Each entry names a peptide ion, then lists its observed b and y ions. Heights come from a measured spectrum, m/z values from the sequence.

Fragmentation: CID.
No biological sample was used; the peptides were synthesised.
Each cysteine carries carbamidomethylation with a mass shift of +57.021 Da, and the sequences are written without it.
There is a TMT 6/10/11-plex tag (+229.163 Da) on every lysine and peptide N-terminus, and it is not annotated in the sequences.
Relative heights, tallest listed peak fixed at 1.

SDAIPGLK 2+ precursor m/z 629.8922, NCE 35
317.202, 0.030 = b1
376.276, 0.120 = y1
414.281, 0.020 = y6²⁺
432.229, 0.380 = b2
489.360, 0.040 = y2
503.266, 0.390 = b3
546.381, 0.050 = y3
643.434, 1.000 = y4
713.403, 0.010 = b5
756.518, 0.080 = y5
770.425, 0.030 = b6
827.555, 0.210 = y6
883.509, 0.040 = b7
942.582, 0.030 = y7

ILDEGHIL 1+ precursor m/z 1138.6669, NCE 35
343.254, 0.020 = b1
382.245, 0.020 = y3
439.266, 0.010 = y4
456.338, 0.040 = b2
568.309, 0.010 = y5
571.365, 0.330 = b3
683.336, 0.020 = y6
700.408, 0.170 = b4
757.429, 0.140 = b5
796.420, 0.070 = y7
894.488, 0.860 = b6
1007.572, 1.000 = b7

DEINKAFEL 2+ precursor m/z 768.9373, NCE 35
345.197, 0.280 = b1
474.240, 0.220 = b2
529.816, 0.290 = b5²⁺
565.335, 0.480 = b6²⁺
587.324, 0.100 = b3
638.869, 0.550 = b7²⁺
701.367, 0.080 = b4
703.390, 1.000 = b8²⁺
836.508, 0.080 = y5
950.551, 0.150 = y6
1058.625, 0.020 = b5
1063.635, 0.170 = y7
1129.662, 0.030 = b6
1192.677, 0.250 = y8
1276.730, 0.010 = b7

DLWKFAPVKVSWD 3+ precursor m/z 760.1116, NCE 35
320.124, 0.010 = y2
345.197, 0.180 = b1
458.281, 0.110 = b2
501.313, 0.440 = b4²⁺
530.305, 0.040 = y7²⁺
565.824, 0.020 = y8²⁺
574.847, 0.620 = b5²⁺
610.366, 1.000 = b6²⁺
639.358, 0.050 = y9²⁺
644.361, 0.190 = b3
658.892, 0.060 = b7²⁺
708.426, 0.150 = b8²⁺
817.987, 0.090 = y10²⁺
863.482, 0.130 = y5
887.055, 0.070 = b9²⁺
911.027, 0.190 = y11²⁺
936.589, 0.050 = b10²⁺
962.551, 0.050 = y6
967.569, 0.340 = y12²⁺
980.105, 0.040 = b11²⁺
1001.618, 0.030 = b4
1059.604, 0.880 = y7
1130.641, 0.160 = y8
1148.687, 0.050 = b5
1219.724, 0.110 = b6
1277.709, 0.110 = y9
1415.845, 0.020 = b8

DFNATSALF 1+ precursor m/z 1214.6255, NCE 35
345.197, 0.053 = b1
492.266, 0.118 = b2
606.308, 0.368 = b3
609.324, 0.013 = y6
677.346, 0.382 = b4
778.393, 0.408 = b5
865.425, 0.434 = b6
936.462, 1.000 = b7
1049.547, 0.842 = b8

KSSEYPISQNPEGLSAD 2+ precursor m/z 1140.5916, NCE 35
587.428, 0.070 = b1
674.460, 0.020 = b2
675.887, 0.030 = b8²⁺
688.315, 0.330 = y7
739.916, 0.130 = b9²⁺
761.492, 0.040 = b3
796.938, 0.610 = b10²⁺
802.358, 0.070 = y8
845.464, 0.050 = b11²⁺
890.535, 0.330 = b4
909.986, 0.530 = b12²⁺
930.416, 0.120 = y9
938.496, 0.720 = b13²⁺
995.038, 1.000 = b14²⁺
1017.448, 0.070 = y10
1038.554, 0.510 = b15²⁺
1053.598, 0.770 = b5
1074.073, 0.270 = b16²⁺
1150.651, 0.030 = b6
1227.585, 0.250 = y12
1263.735, 0.570 = b7
1350.767, 0.130 = b8
1390.649, 0.100 = y13
1478.826, 0.310 = b9
1592.868, 0.670 = b10
1693.755, 0.020 = y16

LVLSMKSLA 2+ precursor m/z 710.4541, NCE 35
343.254, 0.481 = b1
442.323, 0.481 = b2
555.407, 0.370 = b3
565.872, 0.593 = b6²⁺
609.388, 0.963 = b7²⁺
642.439, 0.333 = b4
647.429, 0.222 = y4
665.930, 1.000 = b8²⁺
773.479, 0.074 = b5
778.469, 0.222 = y5
865.501, 0.704 = y6
978.586, 0.815 = y7
1077.654, 0.704 = y8

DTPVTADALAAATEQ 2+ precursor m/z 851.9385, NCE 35
276.119, 0.064 = y2
345.197, 0.064 = b1
377.167, 0.258 = y3
446.245, 0.097 = b2
448.204, 0.322 = y4
519.241, 0.419 = y5
590.278, 0.387 = y6
642.366, 0.258 = b4
703.362, 0.129 = y7
743.414, 0.452 = b5
774.399, 0.097 = y8
814.451, 0.161 = b6
889.426, 0.129 = y9
929.478, 0.097 = b7
960.463, 0.032 = y10
1000.515, 0.193 = b8
1061.511, 0.161 = y11
1113.599, 0.774 = b9
1184.636, 1.000 = b10
1255.673, 0.839 = b11
1257.632, 0.129 = y13
1326.710, 0.645 = b12
1427.758, 0.161 = b13
1556.801, 0.064 = b14

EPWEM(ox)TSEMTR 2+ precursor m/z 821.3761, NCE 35
359.213, 1.000 = b1
642.345, 0.250 = b3
771.387, 0.500 = b4
1283.539, 0.750 = y10

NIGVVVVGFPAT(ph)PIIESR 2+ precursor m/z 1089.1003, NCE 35
344.213, 0.050 = b1
391.194, 0.040 = y3
457.297, 0.100 = b2
504.278, 0.090 = y4
514.319, 0.090 = b3
532.263, 0.020 = y9²⁺
605.797, 0.070 = y10²⁺
613.387, 0.210 = b4
617.362, 0.040 = y5
634.308, 0.040 = y11²⁺
712.456, 0.330 = b5
714.414, 1.000 = y6
733.376, 0.040 = y13²⁺
782.910, 0.110 = y14²⁺
811.524, 0.350 = b6
832.445, 0.090 = y15²⁺
860.955, 0.170 = y16²⁺
895.428, 0.030 = y7
910.592, 0.470 = b7
917.497, 0.090 = y17²⁺
966.466, 0.200 = y8
967.614, 0.400 = b8
1063.518, 0.290 = y9
1114.682, 0.330 = b9
1210.587, 0.240 = y10
1211.735, 0.190 = b10
1267.608, 0.180 = y11
1282.772, 0.040 = b11
1366.677, 0.300 = y12
1463.786, 0.020 = b12
1465.745, 0.070 = y13
1560.839, 0.040 = b13
1564.813, 0.040 = y14
1663.882, 0.050 = y15
1673.923, 0.020 = b14
1720.903, 0.030 = y16
1787.007, 0.050 = b15
1833.987, 0.070 = y17
1916.050, 0.010 = b16

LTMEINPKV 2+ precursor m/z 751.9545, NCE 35
343.254, 0.360 = b1
343.724, 0.040 = y4²⁺
400.266, 0.160 = y5²⁺
444.302, 0.190 = b2
475.344, 0.070 = y2
530.307, 0.020 = y7²⁺
572.397, 1.000 = y3
575.342, 0.170 = b3
686.440, 0.530 = y4
693.415, 0.950 = b8²⁺
704.385, 0.690 = b4
799.524, 0.380 = y5
817.469, 0.420 = b5
928.567, 0.230 = y6
931.512, 0.750 = b6
1028.565, 0.030 = b7
1059.607, 0.220 = y7
1160.655, 0.490 = y8

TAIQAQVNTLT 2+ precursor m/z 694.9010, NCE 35
448.240, 0.286 = y4
515.339, 0.286 = b3
547.309, 0.286 = y5
643.398, 0.286 = b4
675.367, 0.286 = y6
714.435, 0.286 = b5
842.493, 0.429 = b6
874.463, 0.286 = y8
941.562, 1.000 = b7
1055.605, 0.286 = b8
1156.652, 0.286 = b9

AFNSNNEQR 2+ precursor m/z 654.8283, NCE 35
273.635, 0.100 = y4²⁺
301.207, 0.150 = b1
303.178, 0.475 = y2
330.657, 0.050 = y5²⁺
431.194, 0.075 = y7²⁺
432.220, 0.050 = y3
448.276, 0.150 = b2
546.263, 0.100 = y4
562.319, 0.200 = b3
649.351, 0.075 = b4
747.338, 0.125 = y6
763.394, 0.125 = b5
861.381, 0.175 = y7
877.437, 0.150 = b6
1006.479, 1.000 = b7
1008.449, 0.400 = y8
1134.538, 0.250 = b8